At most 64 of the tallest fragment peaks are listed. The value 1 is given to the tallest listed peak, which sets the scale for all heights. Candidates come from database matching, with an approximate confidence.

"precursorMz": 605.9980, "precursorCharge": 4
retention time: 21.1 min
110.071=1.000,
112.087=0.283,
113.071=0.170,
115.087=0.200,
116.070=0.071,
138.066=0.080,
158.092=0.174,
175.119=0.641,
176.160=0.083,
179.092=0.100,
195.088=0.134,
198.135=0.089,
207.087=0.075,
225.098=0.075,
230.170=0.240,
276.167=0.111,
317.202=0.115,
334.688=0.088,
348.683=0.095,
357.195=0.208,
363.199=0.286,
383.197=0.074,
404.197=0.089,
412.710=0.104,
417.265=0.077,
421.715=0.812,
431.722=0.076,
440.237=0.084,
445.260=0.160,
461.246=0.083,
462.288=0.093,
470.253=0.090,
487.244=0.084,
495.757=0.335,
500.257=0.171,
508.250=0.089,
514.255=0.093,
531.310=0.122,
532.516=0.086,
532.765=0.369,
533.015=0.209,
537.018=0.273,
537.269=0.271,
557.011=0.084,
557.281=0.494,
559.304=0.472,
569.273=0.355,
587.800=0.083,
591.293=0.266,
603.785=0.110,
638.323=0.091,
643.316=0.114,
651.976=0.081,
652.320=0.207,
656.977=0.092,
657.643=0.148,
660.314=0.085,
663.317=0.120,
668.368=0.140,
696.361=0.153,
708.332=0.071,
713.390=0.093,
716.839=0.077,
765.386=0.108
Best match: (+229.16)-SQNHS(+79.97)RS(+79.97)PS(+79.97)EERGHSTR
Est. probability: 0.98
Mods: a TMT 6/10/11-plex tag on the N-terminus, phosphorylation on S5, phosphorylation on S7 and phosphorylation on S9; Monoisotopic mass: 2419.9624 Da; Precursor mass error: +0.2 ppm; Share of listed intensity explained: 58%; Cleavages seen: 11 of 16; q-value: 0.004; Protein: Nuclear speckle splicing regulatory protein 1 (NSRP1, Q9H0G5); Protein positions: 285-301; Taxon: Homo sapiens; Neutral mass: 2419.963 Da; Residues whose order the peaks leave open: S5-E10
Fragment assignments:
imm. H 110.071
imm. R-NH3 112.087
y1-NH3 158.092
y1 175.119
int. GH 195.088
int. HS-H2O 207.087
int. HS 225.098
tag ion 230.170
y2 276.167
b1 317.202
b4^2 348.683
y6^2 357.195
y3 363.199
b5-H3PO4^2 383.197
y7-H2O^2 412.710
a2 417.265
y7^2 421.715
b2 445.260
b6-H3PO4^2 461.246
y4 500.257
a3 531.310
y5 557.281
b3 559.304
y10-H3PO4^2 569.273
a4 668.368
b4 696.361
b5-H3PO4 765.386

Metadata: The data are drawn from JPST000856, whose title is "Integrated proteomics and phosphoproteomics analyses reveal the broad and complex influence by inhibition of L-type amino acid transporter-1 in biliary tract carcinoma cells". Organism: Homo sapiens. Conditions of this sample: strain: KKU-100; material: biliary tract cancer cells; extract: IMAC phosphopeptide enrichment. Proteolysis was carried out with trypsin. Analysis was carried out on Q Exactive.